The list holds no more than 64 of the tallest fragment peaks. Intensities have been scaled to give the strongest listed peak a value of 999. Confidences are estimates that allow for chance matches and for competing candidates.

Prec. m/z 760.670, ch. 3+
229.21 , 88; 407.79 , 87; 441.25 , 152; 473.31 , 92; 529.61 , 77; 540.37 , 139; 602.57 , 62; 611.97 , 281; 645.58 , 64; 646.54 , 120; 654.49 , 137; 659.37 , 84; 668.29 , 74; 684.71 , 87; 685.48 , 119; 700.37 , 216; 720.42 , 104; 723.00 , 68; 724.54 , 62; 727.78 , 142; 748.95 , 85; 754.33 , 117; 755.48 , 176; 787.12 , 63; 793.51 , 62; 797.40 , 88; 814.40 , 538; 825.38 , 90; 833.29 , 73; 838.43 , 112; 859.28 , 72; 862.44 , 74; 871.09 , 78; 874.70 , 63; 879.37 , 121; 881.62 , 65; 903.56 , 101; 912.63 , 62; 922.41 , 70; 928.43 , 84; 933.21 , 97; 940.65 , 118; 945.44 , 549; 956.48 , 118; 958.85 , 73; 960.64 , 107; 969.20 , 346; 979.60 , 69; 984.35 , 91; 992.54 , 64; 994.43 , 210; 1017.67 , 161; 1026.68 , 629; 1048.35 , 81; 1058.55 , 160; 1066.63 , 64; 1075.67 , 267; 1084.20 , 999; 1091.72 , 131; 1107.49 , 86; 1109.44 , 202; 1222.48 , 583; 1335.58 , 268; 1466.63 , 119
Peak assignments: {"b2": 229.21, "y6++": 407.79, "y3": 441.25, "y7++": 473.31, "y4": 540.37, "b10++": 611.97, "y15+++": 646.54, "b11-H2O++": 659.37, "b11++": 668.29, "y16+++": 684.71, "y5": 700.37, "b6": 720.42, "y17+++": 723.00, "y11++": 724.54, "y6-NH3": 797.40, "y6": 814.40, "b14++": 871.09, "y7-NH3": 928.43, "y14++": 940.65, "y7": 945.44, "y15++": 969.20, "y16-H2O++": 1017.67, "y16++": 1026.68, "y8": 1058.55, "y17++": 1084.20, "b9": 1107.49, "b10": 1222.48, "b11": 1335.58, "b12": 1466.63}
Candidate peptides:
#1 IDDGYRLC[Carbamidomethyl]NDLMNC[Carbamidomethyl]VHER - 99%
Mods: carbamidomethylation on C8 and carbamidomethylation on C14 | Elemental formula: C92H146N30O32S3 | Bond coverage: 13 of 17 | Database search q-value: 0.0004 | From protein: Protein kinase C and casein kinase substrate in neurons protein 1 isoform X1 (PACSIN1, A0ABM5G786) | Protein positions: 32-49 | Organism: Pogona vitticeps | Order not shown by the fragments: Y5-R6, C8-N9, H16-R18

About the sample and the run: Sample species: Pogona vitticeps. Proteins were proteolysed with trypsin. The peptides were measured on Orbitrap Fusion Lumos. Expect fragment mass errors of up to 0.5 m/z.